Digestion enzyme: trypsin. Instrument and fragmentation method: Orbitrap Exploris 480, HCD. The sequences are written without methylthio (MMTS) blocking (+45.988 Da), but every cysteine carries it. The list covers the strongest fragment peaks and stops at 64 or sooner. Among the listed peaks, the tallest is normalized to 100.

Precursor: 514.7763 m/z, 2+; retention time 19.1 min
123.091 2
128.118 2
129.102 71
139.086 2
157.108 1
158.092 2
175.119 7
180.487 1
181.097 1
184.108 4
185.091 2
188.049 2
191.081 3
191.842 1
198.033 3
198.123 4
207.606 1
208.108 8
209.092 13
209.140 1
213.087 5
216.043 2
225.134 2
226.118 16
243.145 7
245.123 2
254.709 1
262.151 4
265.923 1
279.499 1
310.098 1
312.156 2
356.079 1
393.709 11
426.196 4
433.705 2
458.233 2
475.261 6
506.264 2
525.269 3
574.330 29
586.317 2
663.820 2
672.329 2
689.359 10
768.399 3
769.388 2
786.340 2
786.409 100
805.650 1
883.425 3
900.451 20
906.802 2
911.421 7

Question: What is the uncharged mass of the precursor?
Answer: Computed: 1027.538 Da. Method: (m/z − 1.00728) × 2.

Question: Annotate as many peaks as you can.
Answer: 175.119 y1, 262.151 y2, 475.261 y4, 574.330 y5, 689.359 y6, 786.409 y7, 393.709 y7++, 900.451 y8, 243.145 b2, 157.108 y1-H2O, 158.092 y1-NH3, 245.123 y2-NH3, 458.233 y4-NH3, 672.329 y6-NH3, 768.399 y7-H2O, 769.388 y7-NH3, 883.425 y8-NH3, 225.134 b2-H2O, 226.118 b2-NH3, 506.264 prec-NH3++, 185.091 int(PD-CO), 213.087 int(PD), 312.156 int(PDV), 426.196 int(NPDV), 525.269 int(PDVNV)

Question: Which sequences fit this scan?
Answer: KNPDVNVSR, very strong

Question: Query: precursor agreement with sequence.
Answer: The calculated m/z comes out at 514.7778, for an error of -2.9 ppm.